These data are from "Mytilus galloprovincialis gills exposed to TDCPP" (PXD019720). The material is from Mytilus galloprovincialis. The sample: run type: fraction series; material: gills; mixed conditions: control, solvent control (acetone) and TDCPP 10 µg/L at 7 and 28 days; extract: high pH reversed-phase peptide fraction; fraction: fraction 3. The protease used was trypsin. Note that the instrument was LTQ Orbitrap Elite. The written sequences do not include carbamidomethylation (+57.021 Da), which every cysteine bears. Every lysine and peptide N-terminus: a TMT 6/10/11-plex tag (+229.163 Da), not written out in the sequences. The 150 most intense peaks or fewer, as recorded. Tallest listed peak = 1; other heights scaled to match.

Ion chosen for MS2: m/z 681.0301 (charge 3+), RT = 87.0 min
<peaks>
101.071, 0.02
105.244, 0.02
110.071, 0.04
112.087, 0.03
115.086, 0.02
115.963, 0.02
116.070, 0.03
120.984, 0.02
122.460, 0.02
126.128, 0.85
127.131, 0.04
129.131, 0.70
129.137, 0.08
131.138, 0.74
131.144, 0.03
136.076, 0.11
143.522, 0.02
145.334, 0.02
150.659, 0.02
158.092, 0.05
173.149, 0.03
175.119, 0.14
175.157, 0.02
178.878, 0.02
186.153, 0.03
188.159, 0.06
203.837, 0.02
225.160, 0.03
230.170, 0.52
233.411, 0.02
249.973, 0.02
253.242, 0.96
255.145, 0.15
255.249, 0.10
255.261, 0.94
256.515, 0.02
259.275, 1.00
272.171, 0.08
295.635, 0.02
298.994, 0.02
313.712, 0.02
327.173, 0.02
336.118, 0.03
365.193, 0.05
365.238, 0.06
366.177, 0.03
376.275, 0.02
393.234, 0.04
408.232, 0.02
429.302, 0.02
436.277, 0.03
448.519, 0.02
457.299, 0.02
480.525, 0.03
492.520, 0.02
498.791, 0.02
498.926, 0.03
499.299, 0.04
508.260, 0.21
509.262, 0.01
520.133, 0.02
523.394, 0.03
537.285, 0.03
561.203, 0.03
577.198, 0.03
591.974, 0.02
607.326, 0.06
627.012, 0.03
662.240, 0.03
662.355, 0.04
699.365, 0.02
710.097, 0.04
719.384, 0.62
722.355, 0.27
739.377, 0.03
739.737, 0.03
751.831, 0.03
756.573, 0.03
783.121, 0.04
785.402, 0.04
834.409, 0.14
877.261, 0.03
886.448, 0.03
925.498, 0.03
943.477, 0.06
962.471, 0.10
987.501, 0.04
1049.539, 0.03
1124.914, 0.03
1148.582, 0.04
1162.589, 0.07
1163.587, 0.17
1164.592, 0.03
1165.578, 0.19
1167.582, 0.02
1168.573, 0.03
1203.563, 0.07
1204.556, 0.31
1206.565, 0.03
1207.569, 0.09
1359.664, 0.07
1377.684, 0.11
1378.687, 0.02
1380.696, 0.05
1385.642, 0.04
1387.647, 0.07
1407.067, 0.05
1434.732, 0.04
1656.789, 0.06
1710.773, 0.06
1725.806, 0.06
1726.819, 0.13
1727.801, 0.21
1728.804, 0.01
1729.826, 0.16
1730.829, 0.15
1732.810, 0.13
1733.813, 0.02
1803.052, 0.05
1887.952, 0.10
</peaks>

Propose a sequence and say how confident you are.
YDVDKQDGYVQPR
P(correct): 99%

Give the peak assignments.
101.07 immonium Q, 112.09 immonium R-NH3, 126.13 tag reporter, 127.13 tag reporter, 129.13 tag reporter, 129.14 tag reporter, 131.14 tag reporter, 131.14 tag reporter, 136.08 immonium Y, 158.09 y1-NH3, 175.12 y1, 230.17 tag ion, 255.15 y2-NH3, 272.17 y2, 336.12 internal DGY, 365.24 a1, 393.23 b1, 499.30 y4, 508.26 b2, 509.26 b2 M+1, 607.33 b3, 662.36 y5, 719.38 y6, 722.36 b4, 834.41 y7, 962.47 y8

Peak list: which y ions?
y1, y2, y4, y5, y6, y7 and y8.